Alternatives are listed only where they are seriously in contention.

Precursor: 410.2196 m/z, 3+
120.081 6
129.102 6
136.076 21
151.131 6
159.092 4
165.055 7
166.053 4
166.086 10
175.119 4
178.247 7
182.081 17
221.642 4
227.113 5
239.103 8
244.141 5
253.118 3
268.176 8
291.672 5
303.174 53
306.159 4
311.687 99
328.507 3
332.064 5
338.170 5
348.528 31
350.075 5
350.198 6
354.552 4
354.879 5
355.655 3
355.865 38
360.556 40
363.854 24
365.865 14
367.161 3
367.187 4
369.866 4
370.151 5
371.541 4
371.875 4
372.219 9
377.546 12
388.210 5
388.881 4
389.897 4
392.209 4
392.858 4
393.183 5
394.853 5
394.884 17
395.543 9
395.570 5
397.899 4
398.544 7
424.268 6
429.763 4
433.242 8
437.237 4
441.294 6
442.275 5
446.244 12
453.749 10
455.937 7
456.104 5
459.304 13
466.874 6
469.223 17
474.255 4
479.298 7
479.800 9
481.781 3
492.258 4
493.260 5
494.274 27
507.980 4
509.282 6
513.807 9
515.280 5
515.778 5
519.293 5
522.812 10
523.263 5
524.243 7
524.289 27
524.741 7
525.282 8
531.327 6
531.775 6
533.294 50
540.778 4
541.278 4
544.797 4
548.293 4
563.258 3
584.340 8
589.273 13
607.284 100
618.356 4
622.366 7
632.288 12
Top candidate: SRFTDKRVGY
Confidence: firm, 99%
Not ruled out: none close
Modifications: none | Precursor mass error: +0.8 ppm | Share of listed intensity explained: 41% | Backbone bonds with an ion: 7 of 9 | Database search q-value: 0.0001 | Protein: AP-1 complex subunit gamma-like 2 (AP1G2, O75843) | Taxon: Homo sapiens | Neutral mass: 1227.637 Da | Order not fixed by the main ion series: S1-R2, F3-T4
Identified fragments: 120.081 immonium F; 136.076 immonium Y; 182.081 y1; 227.113 b2-NH3; 239.103 y2; 244.141 b2; 303.174 y5-NH3^2; 311.687 y5^2; 338.170 y3; 437.237 b7-H2O^2; 441.294 int KRVG; 446.244 b7^2; 492.258 b4; 493.260 y8^2; 494.274 y4; 515.280 b9-H2O^2; 515.778 b9-NH3^2; 524.289 b9^2; 589.273 b5-H2O; 607.284 b5; 622.366 y5

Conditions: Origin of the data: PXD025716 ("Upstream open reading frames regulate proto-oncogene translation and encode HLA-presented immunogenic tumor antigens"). The origin of the sample is Homo sapiens. Experimental condition: material: CD34-enriched hematopoietic progenitor cells from mobilized blood; clinical group: benign (no hematological malignancy); extract: HLA class I peptides (W6/32 immunoaffinity); method: nano-LC-MS/MS, Orbitrap Fusion Lumos, CID, positive. Sample preparation did not include digestion with a protease. For these spectra the fragmentation method was CID.